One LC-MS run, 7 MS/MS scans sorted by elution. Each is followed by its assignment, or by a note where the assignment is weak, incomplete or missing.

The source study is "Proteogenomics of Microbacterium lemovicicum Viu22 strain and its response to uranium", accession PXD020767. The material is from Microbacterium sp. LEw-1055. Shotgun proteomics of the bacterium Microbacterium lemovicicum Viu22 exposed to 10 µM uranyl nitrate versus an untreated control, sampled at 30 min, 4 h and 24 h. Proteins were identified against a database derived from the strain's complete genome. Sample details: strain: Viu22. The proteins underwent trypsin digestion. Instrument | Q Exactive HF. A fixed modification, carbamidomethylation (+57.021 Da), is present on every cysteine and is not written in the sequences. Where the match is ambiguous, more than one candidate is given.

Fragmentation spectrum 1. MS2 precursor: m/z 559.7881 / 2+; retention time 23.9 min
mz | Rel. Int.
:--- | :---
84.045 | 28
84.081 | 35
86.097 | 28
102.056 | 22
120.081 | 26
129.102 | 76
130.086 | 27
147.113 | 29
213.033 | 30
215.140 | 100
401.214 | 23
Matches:
  TILQSEDQGK (prob. 0.60)
Peak labels: 147.113 is y1, 215.140 is b2, 129.102 is y1-H2O, 130.086 is y1-NH3, 84.045 is imm E-H2O, 84.081 is imm K-NH3, 86.097 is imm L/I, 102.056 is imm E

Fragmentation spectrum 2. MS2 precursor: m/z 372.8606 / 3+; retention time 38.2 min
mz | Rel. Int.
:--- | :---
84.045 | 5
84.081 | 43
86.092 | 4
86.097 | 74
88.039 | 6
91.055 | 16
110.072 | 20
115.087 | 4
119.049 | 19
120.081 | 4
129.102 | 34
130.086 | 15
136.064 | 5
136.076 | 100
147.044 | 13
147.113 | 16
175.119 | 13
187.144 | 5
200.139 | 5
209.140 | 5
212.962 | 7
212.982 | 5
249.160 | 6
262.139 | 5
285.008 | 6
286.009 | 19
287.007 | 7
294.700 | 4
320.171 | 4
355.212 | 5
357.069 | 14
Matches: not identified

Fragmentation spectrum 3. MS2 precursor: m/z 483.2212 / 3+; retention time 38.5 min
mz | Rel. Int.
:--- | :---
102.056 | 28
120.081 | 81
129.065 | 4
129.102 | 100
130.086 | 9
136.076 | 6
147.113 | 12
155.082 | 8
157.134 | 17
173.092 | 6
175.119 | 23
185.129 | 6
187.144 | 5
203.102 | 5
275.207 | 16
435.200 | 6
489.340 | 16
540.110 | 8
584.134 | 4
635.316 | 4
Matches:
  TTYEM[Oxidation]MRSAWR (prob. 0.20)
  TTYEMM[Oxidation]RSAWR (prob. 0.15)
Positional isomers that this scan does not fully resolve.
Peak labels (first sequence): 175.119 is y1, 203.102 is b2, 102.056 is imm E, 136.076 is imm Y

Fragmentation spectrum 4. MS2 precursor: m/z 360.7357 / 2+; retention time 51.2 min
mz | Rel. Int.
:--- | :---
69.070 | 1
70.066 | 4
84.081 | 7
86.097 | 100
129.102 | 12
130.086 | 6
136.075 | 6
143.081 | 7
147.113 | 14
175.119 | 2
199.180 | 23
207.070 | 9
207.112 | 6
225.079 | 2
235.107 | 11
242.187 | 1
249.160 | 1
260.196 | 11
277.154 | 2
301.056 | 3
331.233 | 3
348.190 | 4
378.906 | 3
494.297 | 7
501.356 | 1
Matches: unidentified

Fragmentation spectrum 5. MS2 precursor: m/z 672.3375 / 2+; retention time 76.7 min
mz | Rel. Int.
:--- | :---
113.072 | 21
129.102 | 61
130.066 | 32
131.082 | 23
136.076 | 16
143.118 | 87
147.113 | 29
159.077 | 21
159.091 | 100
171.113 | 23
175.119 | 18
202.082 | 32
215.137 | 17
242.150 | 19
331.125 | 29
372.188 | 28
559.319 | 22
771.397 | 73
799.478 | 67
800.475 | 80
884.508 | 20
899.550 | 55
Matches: no peptide assigned

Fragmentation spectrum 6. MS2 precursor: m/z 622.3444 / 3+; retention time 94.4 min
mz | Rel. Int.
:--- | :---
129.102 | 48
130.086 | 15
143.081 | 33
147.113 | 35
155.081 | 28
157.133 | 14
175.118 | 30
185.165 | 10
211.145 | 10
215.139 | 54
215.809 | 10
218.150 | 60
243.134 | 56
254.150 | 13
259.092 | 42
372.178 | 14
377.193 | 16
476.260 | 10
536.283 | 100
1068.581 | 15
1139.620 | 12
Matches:
  AALEELVAPAHAVFLDAK (prob. 0.90)
Molecular formula: C86H137N21O25
Theoretical neutral mass: 1864.0094 Da
Explained intensity: 41%
Backbone bonds with an ion: 5 of 17
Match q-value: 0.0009
Peak labels: 147.113 is y1, 218.150 is y2, 1068.581 is y10, 1139.620 is y11, 143.081 is b2, 129.102 is y1-H2O, 130.086 is y1-NH3, 372.178 is int. LEE, 377.193 is int. APAH, 476.260 is int. PAHAV

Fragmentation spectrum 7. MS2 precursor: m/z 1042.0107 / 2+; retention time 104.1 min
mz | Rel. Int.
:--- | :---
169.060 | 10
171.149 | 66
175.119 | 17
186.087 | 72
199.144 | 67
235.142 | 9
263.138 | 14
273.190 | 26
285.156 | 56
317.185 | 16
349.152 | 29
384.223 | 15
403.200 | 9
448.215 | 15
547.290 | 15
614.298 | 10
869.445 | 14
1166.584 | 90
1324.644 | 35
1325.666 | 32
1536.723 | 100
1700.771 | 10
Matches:
  VVGQYPDGTPAEALAYFER (prob. 0.90)
Molecular formula: C95H139N23O30
Theoretical neutral mass: 2082.0058 Da
Explained intensity: 81%
Backbone bonds with an ion: 8 of 18
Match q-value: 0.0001
Peak labels: 175.119 is y1, 614.298 is y4, 869.445 is y7, 1166.584 is y10, 1324.644 is y12, 1536.723 is y14, 199.144 is b2, 384.223 is b4, 547.290 is b5, 171.149 is a2, 186.087 is int. GQ, 285.156 is int. VGQ, 349.152 is int. GQY